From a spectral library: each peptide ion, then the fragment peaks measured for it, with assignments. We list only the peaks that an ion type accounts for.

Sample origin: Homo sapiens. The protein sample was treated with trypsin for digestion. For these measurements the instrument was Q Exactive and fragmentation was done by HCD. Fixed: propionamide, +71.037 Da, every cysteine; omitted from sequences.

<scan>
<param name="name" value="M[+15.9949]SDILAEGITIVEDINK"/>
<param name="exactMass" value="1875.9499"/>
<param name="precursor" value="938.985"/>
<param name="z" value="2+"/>
<mz_values>130.086 147.113 235.074 258.107 261.156 350.101 371.191 435.191 463.186 489.266 618.309 717.377 830.460 931.513 1101.620 1230.663 1301.699 1414.785</mz_values>
<intensity_values>24 39 64 29 27 100 22 51 64 29 37 39 30 33 48 31 64 45</intensity_values>
<label>"y1-17" "y1" "b2" "internal AEG" "y2" "b3" "internal LAEG" "a4" "b4" "y4" "y5" "y6" "y7" "y8" "y10" "y11" "y12" "y13"</label>
</scan>
Reliability: almost certain

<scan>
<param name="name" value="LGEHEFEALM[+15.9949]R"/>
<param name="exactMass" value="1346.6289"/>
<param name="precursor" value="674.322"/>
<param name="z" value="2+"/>
<mz_values>102.055 110.072 120.081 143.118 171.113 175.119 409.220 437.214 492.749 524.749 642.323 718.387 782.390 847.429 911.431</mz_values>
<intensity_values>12 100 32 10 11 49 10 11 21 11 33 26 15 28 10</intensity_values>
<label>"imm. E" "imm. H" "imm. F" "a2" "b2" "y1" "a4" "b4" "y8-64^2" "y8^2" "precursor-64^2" "y6-64" "y6" "y7-64" "y7"</label>
</scan>
Reliability: almost certain